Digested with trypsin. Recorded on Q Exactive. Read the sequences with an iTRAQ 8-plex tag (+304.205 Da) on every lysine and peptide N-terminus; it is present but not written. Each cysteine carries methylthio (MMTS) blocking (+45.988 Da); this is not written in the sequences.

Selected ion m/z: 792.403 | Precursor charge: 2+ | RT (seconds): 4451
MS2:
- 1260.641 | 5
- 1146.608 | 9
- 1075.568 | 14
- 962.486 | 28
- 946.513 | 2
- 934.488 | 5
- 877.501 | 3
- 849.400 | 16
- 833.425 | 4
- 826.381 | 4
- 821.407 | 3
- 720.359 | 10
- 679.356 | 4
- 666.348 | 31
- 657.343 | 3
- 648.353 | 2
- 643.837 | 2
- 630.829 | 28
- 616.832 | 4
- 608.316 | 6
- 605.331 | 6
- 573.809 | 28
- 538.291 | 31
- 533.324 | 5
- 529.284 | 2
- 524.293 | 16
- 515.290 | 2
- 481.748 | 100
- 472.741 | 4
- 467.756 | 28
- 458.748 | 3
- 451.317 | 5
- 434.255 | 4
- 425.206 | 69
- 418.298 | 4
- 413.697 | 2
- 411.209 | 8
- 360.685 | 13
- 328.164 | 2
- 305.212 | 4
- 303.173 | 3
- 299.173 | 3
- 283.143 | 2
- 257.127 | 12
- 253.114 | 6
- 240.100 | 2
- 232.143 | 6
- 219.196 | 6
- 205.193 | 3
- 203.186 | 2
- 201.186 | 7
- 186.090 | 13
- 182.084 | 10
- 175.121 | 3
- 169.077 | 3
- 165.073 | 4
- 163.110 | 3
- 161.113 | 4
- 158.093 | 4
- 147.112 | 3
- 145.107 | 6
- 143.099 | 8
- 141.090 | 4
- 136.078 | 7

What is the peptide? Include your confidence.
{"YHDELIANAAY": "almost certain, 99%"}

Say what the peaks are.
136.078 [imm Y], 182.084 [y(1)+], 253.114 [y(2)+], 299.173 [internal IAN], 305.212 [cleaved tag], 328.164 [internal ANAA], 472.741 [b(5)-H2O++], 481.748 [b(5)++], 529.284 [b(6)-H2O++], 538.291 [b(6)++], 573.809 [b(7)++], 605.331 [b(2)+], 630.829 [b(8)++], 657.343 [b(9)-H2O++], 666.348 [b(9)++], 720.359 [b(3)+], 821.407 [a(4)+], 849.400 [b(4)+], 934.488 [a(5)+], 962.486 [b(5)+], 1075.568 [b(6)+], 1146.608 [b(7)+], 1260.641 [b(8)+]